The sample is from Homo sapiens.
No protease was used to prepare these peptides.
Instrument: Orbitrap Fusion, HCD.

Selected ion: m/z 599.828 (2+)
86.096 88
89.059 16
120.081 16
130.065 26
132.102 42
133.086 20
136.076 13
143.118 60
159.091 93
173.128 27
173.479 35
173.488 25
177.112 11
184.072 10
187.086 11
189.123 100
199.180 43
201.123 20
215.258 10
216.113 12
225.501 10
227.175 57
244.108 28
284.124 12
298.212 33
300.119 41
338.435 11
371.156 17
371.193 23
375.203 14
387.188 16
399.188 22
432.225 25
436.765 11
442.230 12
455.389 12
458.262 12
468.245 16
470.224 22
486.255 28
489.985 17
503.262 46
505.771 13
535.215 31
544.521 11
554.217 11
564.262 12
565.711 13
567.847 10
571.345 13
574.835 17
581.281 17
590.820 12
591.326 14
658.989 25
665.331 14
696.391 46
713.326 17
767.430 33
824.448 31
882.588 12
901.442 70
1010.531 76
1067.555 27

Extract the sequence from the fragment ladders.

From precursor m/z 599.828 and charge 2+, the neutral mass comes to 1197.641 Da.

Series: y; read from: C-terminus; start: water plus a proton (19.018):
y1 132.102: +113.084 = L/I
y2 189.123: +57.021 = G
y3 375.203: +186.080 = W
y4 432.225: +57.022 = G
y5 503.262: +71.037 = A
y? 901.442: +398.180 = unidentified residues
Interval from the last y ion to the full peptide (MH+): 297.21 = unidentified residues

b-ion ladder, read starting at the N-terminus, from a single proton (1.007):
b2 227.175: +226.168 = possibly L/I + L/I
b3 298.212: +71.037 = A
b? 696.391: +398.179 = unidentified residues
b? 767.430: +71.039 = A
b? 824.448: +57.018 = G
b? 1010.531: +186.083 = W
b? 1067.555: +57.024 = G
Taking water and the last b ion from MH+ leaves 113.08 = L/I

Result: (226.168 Da)A(398.179 Da)AGWGL, incomplete where a mass is shown. L is written for L/I.

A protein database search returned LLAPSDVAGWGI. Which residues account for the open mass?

226.168 Da is LL, whose residues add up to 226.168.
398.179 Da is PSDV, whose residues add up to 398.180.
Calculated mass 1197.639 Da; observed 1197.641 Da.

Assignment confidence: 99%
Peak identities:
mz,ion
86.10,immonium L/I
132.10,y1
159.09,immonium W
189.12,y2
199.18,a2
216.11,internal-GW-CO
227.18,b2
244.11,internal-GW
298.21,b3
300.12,internal-PSD
371.16,internal-APSD
375.20,y3
399.19,internal-PSDV
432.23,y4
470.22,internal-PSDVA
503.26,y5
590.82,p-H2O^2
591.33,p-H2O^2 iso1
696.39,b7
767.43,b8
824.45,b9
901.44,y9
1010.53,b10
1067.56,b11